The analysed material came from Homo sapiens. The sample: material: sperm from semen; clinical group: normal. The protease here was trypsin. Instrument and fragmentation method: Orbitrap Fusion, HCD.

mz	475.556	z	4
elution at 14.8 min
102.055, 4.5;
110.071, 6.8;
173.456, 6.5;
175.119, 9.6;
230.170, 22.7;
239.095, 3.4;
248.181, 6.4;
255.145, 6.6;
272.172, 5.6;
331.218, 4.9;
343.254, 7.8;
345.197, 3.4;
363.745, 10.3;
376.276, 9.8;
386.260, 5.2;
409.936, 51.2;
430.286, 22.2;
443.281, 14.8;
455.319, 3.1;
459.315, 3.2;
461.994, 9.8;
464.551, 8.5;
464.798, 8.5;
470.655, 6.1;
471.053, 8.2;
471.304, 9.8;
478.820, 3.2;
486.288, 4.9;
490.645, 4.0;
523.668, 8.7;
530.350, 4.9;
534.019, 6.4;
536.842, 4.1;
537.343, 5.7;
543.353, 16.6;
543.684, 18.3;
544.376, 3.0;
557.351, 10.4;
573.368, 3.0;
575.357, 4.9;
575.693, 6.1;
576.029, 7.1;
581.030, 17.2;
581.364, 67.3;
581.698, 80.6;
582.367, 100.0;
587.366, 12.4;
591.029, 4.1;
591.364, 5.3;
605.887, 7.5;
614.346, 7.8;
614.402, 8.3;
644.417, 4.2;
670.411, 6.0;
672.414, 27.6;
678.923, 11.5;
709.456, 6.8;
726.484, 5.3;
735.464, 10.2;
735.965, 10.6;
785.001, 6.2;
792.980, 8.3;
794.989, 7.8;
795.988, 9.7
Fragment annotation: 175.119 [y1 +R], 272.172 [y2 +P], 726.484 [y4 +PK(+229.16)], 363.745 [y4^2+], 614.402 [y7^2+ +SGK(+229.16)], 409.936 [y7^3+], 678.923 [y8^2+ +E], 735.464 [y9^2+ +L], 490.645 [y9^3+], 785.001 [y10^2+ +V], 523.668 [y10^3+], 331.218 [b1 +(+229.16)-T], 430.286 [b2 +V], 672.414 [b4 +LE], 587.366 [b7^2+ +SGK(+229.16)], 543.353 [b9^3+ +PK(+229.16)], 255.145 [y2-NH3], 709.456 [y4-NH3], 605.887 [y7-NH3^2+], 670.411 [y8-NH3^2+], 644.417 [a4], 471.053 [precursor-H2O^4+], 471.304 [precursor-NH3^4+], 102.055 [E immonium], 230.170 [tag ion], 543.684 [b9^3+ 13C], 735.965 [y9^2+ 13C]
Leading candidate: (+229.16)-TVLESGK(+229.16)PK(+229.16)PR (99%)
Modifications: a TMT 6/10/11-plex tag on the N-terminus, a TMT 6/10/11-plex tag on K7 and a TMT 6/10/11-plex tag on K9
Formula: C77[13C]12H154N19[15N]3O22
Calculated monoisotopic mass: 1898.1922 Da
Explained intensity: 40%
Precursor neutral mass: 1898.195 Da
Stretches of unproven order: S5-K7, P8-K9